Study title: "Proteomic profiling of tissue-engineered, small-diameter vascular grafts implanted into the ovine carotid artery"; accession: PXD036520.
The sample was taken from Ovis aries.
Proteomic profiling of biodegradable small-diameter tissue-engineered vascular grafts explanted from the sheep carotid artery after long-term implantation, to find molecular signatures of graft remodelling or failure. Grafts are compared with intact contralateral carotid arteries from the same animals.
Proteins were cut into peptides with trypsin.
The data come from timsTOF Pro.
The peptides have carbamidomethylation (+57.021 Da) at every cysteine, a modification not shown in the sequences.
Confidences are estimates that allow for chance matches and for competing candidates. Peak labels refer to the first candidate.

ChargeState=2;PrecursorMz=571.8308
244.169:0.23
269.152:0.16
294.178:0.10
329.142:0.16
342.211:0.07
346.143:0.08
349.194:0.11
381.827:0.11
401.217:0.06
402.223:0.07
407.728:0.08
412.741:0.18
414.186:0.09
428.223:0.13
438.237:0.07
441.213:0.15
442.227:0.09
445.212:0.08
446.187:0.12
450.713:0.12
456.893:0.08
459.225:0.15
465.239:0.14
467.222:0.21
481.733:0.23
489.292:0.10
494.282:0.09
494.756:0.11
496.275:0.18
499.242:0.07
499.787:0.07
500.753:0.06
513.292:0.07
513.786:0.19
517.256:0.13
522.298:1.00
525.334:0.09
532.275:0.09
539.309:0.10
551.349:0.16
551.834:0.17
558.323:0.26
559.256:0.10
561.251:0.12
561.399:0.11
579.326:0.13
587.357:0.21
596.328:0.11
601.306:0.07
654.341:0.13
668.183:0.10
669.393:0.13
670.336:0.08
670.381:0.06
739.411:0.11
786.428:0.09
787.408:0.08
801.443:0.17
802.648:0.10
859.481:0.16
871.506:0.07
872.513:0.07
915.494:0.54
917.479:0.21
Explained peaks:
mz,ion
244.169,y2
587.357,y5
294.178,y5²⁺
801.443,y7
915.494,y9
522.298,y10²⁺
342.211,b4
786.428,b8
513.292,y10-H2O²⁺
513.786,y10-NH3²⁺
329.142,internal-GGVD
346.143,internal-DVM
445.212,internal-VDVM
459.225,internal-DVML
Proposed peptide: VKGGVDVMLPK
Confidence in the match: very likely, 90%
Modified residues: none; Formula: C51H91N13O14S; Monoisotopic mass: 1141.6529 Da; Intensity explained: 35%; Precursor neutral mass: 1141.647 Da; Residues whose order the peaks leave open: V5-D6, V7-M8, P10-K11